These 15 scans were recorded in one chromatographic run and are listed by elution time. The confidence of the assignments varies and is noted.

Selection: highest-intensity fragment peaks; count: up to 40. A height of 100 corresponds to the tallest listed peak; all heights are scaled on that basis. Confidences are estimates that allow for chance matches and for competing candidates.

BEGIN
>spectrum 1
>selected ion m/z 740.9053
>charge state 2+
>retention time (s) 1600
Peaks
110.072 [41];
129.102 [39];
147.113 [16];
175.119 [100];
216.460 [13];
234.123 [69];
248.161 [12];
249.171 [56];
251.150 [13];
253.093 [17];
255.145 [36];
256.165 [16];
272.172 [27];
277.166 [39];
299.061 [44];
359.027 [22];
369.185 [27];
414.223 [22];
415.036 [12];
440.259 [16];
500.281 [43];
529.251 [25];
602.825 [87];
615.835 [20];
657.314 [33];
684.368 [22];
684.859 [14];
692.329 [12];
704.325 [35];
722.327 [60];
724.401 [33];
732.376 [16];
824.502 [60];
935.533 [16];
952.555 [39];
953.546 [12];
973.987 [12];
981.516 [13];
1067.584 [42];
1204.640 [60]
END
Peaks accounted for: y1 = 175.119, y4 = 500.281, y7 = 824.502, y8 = 952.555, y9 = 1067.584, y10 = 1204.640, y10++ = 602.825, b2 = 277.166, b3 = 414.223, b4 = 529.251, b5 = 657.314, b8 = 981.516, y8-NH3 = 935.533, a2 = 249.171, internal HD = 253.093, imm(H) = 110.072
Candidates, best first: {"(+26.02)-IHHDQPVKPLDR": "70%"}

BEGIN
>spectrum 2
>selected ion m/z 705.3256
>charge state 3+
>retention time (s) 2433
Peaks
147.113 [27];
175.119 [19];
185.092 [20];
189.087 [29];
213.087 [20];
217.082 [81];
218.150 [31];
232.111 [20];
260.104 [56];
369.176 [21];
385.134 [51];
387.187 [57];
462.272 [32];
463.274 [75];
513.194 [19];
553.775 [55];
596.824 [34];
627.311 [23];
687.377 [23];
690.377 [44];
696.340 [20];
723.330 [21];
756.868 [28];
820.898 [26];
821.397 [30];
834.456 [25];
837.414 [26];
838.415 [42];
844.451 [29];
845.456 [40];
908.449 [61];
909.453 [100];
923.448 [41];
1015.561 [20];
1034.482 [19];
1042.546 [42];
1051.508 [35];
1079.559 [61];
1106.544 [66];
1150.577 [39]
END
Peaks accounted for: y1 = 147.113, y9 = 1106.544, y9++ = 553.775, y10++ = 627.311, y13++ = 756.868, y15++ = 820.898, y7-H2O = 844.451, y9-CH4SO = 1042.546, b2-H2O = 213.087, b4-H2O = 385.134, b6-H2O = 513.194, y15++ isotope = 821.397
Candidates, best first: {"ETGDAGASATFPM(+15.99)QC(+57.02)SALRK": "85%"}
PTMs: oxidation on M13 and carbamidomethylation on C15; Chemical formula: C86H140N26O32S2; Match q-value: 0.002

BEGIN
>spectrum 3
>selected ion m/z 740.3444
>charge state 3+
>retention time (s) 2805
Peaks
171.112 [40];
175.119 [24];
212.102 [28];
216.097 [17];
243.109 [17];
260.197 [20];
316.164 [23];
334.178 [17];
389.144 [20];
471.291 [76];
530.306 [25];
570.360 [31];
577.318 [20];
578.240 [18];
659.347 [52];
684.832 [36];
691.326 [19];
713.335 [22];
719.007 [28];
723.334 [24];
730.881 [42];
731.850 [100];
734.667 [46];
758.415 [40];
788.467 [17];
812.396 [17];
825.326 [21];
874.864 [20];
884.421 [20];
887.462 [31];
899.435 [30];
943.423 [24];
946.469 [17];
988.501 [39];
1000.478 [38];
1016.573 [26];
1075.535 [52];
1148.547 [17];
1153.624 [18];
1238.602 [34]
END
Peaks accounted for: y2 = 260.197, y4 = 471.291, y5 = 570.360, y8 = 946.469, y12++ = 684.832, y16++ = 943.423, b1 = 171.112, b2 = 334.178, b4 = 578.240, b5 = 691.326, b13++ = 825.326, b14++ = 874.864, b2-H2O = 316.164, p-CH4SO+++ = 719.007, p-NH3+++ = 734.667
Candidates, best first: {"(+42.01)-KYEDIC(+57.02)PSTHNM(+15.99)DVPNIK": "90%"}
PTMs: acetylation on the N-terminus, carbamidomethylation on C6 and oxidation on M12; Chemical formula: C94H147N25O33S2; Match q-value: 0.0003

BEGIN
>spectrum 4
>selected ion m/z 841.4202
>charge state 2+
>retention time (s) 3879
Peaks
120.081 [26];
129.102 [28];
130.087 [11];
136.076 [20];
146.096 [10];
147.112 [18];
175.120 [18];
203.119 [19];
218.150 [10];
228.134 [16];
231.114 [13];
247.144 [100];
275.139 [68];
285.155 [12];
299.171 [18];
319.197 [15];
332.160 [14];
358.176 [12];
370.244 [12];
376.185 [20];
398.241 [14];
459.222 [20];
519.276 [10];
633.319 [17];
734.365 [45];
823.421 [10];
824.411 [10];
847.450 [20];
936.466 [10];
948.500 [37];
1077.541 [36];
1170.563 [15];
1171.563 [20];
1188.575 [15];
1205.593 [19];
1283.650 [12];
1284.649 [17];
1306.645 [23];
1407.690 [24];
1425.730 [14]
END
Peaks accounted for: y1 = 147.112, y2 = 218.150, y3 = 319.197, y5 = 519.276, y6 = 633.319, y7 = 734.365, y8 = 847.450, y9 = 948.500, y10 = 1077.541, y11 = 1205.593, y12 = 1306.645, y13 = 1407.690, b2 = 275.139, b3 = 376.185, y1-H2O = 129.102, y1-NH3 = 130.087, y11-NH3 = 1188.575, b3-H2O = 358.176, b4-H2O = 459.222, a2 = 247.144, imm(F) = 120.081
Candidates, best first: {"(+26.02)-TFTTQETITNAETAK": "60%"}

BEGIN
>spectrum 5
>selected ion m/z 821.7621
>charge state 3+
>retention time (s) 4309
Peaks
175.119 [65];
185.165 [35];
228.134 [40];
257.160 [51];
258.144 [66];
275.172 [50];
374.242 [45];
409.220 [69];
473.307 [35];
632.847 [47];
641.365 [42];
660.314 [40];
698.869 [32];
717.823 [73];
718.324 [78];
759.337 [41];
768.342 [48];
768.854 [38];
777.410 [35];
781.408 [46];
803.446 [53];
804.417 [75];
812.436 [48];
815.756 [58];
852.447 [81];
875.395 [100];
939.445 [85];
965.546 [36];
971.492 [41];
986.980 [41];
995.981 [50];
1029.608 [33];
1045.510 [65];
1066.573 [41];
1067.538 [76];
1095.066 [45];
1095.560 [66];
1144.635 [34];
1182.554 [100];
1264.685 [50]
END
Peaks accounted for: -
Candidates, best first: none found

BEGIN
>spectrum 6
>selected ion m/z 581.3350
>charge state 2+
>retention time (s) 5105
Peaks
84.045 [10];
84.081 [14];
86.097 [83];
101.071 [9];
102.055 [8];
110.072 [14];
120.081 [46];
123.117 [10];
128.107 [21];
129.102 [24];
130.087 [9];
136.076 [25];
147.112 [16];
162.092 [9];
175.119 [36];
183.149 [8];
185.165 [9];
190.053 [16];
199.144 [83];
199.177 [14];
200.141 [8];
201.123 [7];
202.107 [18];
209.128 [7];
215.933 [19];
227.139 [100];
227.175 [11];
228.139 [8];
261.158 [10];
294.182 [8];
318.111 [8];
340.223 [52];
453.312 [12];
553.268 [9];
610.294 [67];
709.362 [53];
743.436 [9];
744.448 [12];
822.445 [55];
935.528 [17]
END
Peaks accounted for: y1 = 175.119, y5 = 553.268, y6 = 610.294, y7 = 709.362, y8 = 822.445, y9 = 935.528, b2 = 227.139, b3 = 340.223, b4 = 453.312, b2-H2O = 209.128, a2 = 199.144, internal LI = 227.175, imm(L/I) = 86.097, imm(Y) = 136.076
Candidates, best first: {"(+42.01)-ALILVGGYGTR": "85%"}
PTMs: acetylation on the N-terminus; Chemical formula: C53H88N14O15; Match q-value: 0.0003; Protein match: Mannose-1-phosphate guanylyltransferase catalytic subunit beta (Gmppb, Q8BTZ7)

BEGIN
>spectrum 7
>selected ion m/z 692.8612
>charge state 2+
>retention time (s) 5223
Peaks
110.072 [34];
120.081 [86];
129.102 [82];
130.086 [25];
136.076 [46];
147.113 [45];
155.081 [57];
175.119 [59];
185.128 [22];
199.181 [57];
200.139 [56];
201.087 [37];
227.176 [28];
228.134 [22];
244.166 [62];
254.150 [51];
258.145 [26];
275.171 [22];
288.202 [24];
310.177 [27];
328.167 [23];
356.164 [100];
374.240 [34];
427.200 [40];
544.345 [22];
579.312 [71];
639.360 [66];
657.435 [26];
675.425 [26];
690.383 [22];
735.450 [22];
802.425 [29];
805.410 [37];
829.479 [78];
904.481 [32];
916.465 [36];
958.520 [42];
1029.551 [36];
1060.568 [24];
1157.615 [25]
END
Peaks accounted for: y1 = 147.113, y2 = 275.171, y3 = 374.240, y5 = 544.345, y6 = 657.435, y8 = 829.479, y9 = 958.520, y10 = 1029.551, b3 = 356.164, b4 = 427.200, y1-H2O = 129.102, y1-NH3 = 130.086, y2-NH3 = 258.145, a3 = 328.167
Candidates, best first: {"C(+39.99)VIAEGDLGIVQK": "70%"}

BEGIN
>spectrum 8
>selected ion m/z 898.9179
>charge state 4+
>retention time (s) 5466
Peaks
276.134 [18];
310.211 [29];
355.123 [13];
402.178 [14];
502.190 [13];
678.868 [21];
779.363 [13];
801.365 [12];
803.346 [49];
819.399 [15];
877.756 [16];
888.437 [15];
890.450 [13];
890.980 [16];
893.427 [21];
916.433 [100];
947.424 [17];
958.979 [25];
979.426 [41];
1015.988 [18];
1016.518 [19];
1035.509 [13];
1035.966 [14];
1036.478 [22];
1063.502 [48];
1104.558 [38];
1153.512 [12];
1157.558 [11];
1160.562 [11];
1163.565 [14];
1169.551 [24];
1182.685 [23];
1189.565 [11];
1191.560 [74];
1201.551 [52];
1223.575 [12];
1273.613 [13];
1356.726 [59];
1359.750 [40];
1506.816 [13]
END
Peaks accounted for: y10 = 1223.575, y17++ = 979.426, y18++ = 1035.966, y21++ = 1201.551, y21+++ = 801.365, b6 = 803.346, b6++ = 402.178, b7 = 916.433, b8 = 1063.502, b9 = 1191.560, y17-CH4SO++ = 947.424, y21-CH4SO++ = 1169.551, a7 = 888.437, a8 = 1035.509, a9 = 1163.565, internal FQ = 276.134
Candidates, best first: {"(+42.01)-FRC(+57.02)PEALFQPSFLGMESC(+57.02)GIHETTFNSIM(+15.99)K": "25%", "(+42.01)-FRC(+57.02)PEALFQPSFLGM(+15.99)ESC(+57.02)GIHETTFNSIMK": "5%"}
The fragments leave the site open.

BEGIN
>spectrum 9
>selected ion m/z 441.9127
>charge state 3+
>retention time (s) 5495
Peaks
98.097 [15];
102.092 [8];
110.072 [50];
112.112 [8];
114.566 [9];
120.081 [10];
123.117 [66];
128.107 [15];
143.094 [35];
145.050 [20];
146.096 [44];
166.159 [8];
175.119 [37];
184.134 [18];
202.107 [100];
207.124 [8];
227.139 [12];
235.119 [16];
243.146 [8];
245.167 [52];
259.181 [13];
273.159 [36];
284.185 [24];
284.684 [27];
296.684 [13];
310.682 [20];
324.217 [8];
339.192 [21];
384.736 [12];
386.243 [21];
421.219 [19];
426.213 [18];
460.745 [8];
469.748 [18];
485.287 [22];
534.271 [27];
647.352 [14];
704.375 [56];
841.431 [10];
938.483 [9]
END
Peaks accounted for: y1 = 175.119, y4 = 534.271, y5 = 647.352, y6 = 704.375, y7 = 841.431, y7++ = 421.219, y8 = 938.483, y8++ = 469.748, b2 = 273.159, b3 = 386.243, b5++ = 310.682, b6++ = 339.192, y8-H2O++ = 460.745, a1 = 98.097, a2 = 245.167, internal PH-CO = 207.124, internal PH = 235.119, imm(H) = 110.072, imm(F) = 120.081
Candidates, best first: {"(+26.02)-VFIPHGLIMDR": "85%"}
PTMs: an acetaldehyde adduct on the N-terminus; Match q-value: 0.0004; Protein match: Hypoxanthine-guanine phosphoribosyltransferase (Hprt1, P00493)

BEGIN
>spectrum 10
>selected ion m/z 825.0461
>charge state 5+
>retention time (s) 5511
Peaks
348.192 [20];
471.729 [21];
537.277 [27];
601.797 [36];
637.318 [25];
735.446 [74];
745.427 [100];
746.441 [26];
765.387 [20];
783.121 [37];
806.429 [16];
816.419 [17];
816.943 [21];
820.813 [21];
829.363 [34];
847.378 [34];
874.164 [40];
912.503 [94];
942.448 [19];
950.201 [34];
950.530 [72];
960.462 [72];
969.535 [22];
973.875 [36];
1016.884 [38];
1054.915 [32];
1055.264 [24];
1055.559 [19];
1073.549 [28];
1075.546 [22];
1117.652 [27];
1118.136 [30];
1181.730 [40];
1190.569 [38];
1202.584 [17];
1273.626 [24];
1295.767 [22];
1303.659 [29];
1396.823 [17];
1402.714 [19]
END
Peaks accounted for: -
Candidates, best first: unknown

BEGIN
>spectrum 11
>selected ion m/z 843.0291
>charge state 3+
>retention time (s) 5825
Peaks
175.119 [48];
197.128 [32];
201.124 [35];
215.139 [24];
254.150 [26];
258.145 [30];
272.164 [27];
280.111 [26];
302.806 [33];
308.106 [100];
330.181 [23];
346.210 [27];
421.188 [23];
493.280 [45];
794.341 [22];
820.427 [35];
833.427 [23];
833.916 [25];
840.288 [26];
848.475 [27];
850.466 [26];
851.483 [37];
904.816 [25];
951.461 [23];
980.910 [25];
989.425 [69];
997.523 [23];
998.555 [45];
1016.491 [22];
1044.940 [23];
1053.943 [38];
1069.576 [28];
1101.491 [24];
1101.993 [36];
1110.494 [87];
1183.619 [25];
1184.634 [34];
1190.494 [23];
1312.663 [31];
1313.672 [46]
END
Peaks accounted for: y3 = 346.210, y4 = 493.280, y7 = 848.475, y18++ = 989.425, y19++ = 1053.943, y20++ = 1110.494, y21++ = 1190.494, b2 = 308.106, b3 = 421.188, y2-NH3 = 258.145, y18-NH3++ = 980.910, y19-H2O++ = 1044.940, y20-H2O++ = 1101.491, y20-NH3++ = 1101.993, a2 = 280.111
Candidates, best first: {"FC(+57.02)LEGMEESGSEGLDELIFAQK with a calcium ion in place of two protons (+37.947 Da) (unlocalised)": "40%"}

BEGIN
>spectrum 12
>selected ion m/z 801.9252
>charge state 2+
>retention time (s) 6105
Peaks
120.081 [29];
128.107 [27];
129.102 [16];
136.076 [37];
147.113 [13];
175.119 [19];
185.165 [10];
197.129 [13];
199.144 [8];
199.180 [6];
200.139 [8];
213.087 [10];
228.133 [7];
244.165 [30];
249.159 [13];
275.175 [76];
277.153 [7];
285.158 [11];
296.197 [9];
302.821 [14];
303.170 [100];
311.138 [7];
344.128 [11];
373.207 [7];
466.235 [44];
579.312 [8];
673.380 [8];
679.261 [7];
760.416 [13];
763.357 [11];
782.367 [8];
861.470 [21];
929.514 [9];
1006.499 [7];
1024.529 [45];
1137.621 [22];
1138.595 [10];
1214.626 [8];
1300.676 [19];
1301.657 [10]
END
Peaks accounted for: y1 = 147.113, y2 = 244.165, y7 = 673.380, y8 = 760.416, y9 = 861.470, y10 = 1024.529, y11 = 1137.621, y12 = 1300.676, b2 = 303.170, b3 = 466.235, b4 = 579.312, y1-H2O = 129.102, b2-H2O = 285.158, a1 = 128.107, a2 = 275.175, internal YI-CO = 249.159, internal YI = 277.153, internal FY = 311.138, internal TTGL = 373.207, imm(F) = 120.081, imm(Y) = 136.076
Candidates, best first: {"(+42.01)-LFYIYTSGTTGLPK": "80%"}

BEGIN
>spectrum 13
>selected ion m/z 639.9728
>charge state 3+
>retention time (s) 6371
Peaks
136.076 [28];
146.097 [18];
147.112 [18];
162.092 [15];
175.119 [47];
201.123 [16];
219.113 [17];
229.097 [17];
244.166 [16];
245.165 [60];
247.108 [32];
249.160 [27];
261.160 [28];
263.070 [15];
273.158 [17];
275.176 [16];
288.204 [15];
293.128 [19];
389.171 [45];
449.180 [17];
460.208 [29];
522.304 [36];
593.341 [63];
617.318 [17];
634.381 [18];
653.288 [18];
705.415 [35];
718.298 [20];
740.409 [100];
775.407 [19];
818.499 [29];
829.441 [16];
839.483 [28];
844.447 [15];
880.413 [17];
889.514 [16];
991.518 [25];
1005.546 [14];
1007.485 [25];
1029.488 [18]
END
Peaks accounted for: y1 = 175.119, y2 = 288.204, y4 = 522.304, y5 = 593.341, y6 = 740.409, y7 = 839.483, b2 = 247.108, b6 = 718.298, b2-H2O = 229.097, a1 = 162.092, a2 = 219.113
Candidates, best first: {"(+42.01)-FGVEQDVDM(+15.99)VFASFIR": "80%"}

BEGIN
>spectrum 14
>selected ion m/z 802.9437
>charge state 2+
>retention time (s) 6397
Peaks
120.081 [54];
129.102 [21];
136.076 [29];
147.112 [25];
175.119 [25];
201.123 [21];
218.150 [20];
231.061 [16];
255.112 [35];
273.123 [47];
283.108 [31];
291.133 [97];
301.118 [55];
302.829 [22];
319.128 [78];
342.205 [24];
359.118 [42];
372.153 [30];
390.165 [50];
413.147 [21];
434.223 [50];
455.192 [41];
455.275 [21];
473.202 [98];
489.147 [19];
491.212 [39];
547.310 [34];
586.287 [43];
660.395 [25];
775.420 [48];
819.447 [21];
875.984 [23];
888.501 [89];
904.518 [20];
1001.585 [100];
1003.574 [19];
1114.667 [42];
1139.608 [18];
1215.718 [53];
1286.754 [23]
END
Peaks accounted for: y1 = 147.112, y2 = 218.150, y4 = 434.223, y5 = 547.310, y6 = 660.395, y7 = 775.420, y8 = 888.501, y9 = 1001.585, y10 = 1114.667, y11 = 1215.718, y12 = 1286.754, b2 = 319.128, b3 = 390.165, b4 = 491.212, y1-H2O = 129.102, y2-NH3 = 201.123, b2-H2O = 301.118, b3-H2O = 372.153, b4-H2O = 473.202, b5-H2O = 586.287, a2 = 291.133, imm(F) = 120.081
Candidates, best first: {"(+42.01)-EFATLIIDILSEAK": "80%"}

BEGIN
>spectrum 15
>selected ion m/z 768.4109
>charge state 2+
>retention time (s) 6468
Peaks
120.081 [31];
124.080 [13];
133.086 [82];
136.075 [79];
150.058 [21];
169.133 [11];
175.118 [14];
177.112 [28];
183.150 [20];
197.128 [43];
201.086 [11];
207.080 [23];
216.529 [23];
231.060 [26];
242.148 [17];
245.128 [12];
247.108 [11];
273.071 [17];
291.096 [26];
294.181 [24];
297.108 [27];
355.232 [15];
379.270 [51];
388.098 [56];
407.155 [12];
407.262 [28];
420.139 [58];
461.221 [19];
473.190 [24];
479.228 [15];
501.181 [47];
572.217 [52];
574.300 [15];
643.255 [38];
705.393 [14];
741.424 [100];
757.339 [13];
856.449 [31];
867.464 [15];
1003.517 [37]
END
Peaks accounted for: y2 = 297.108, b2 = 197.128, b3 = 294.181, b4 = 407.262, y3-H2O = 407.155, b8-H2O = 867.464, a2 = 169.133, a4 = 379.270, internal LLQ = 355.232, internal PFFS = 479.228, internal PFFSLL = 705.393, imm(F) = 120.081, imm(Y) = 136.075
Candidates, best first: {"(+26.02)-LGPIPFFSLLQYD": "40%"}

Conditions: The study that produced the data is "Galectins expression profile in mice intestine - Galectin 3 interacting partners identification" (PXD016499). Species: Mus musculus. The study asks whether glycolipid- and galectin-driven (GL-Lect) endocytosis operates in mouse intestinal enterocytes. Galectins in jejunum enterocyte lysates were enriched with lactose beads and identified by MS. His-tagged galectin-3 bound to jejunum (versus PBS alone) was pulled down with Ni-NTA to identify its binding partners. Recorded for this sample: strain: C57BL/6; material: jejunum enterocytes. The proteins underwent trypsin digestion. Fragmentation | HCD.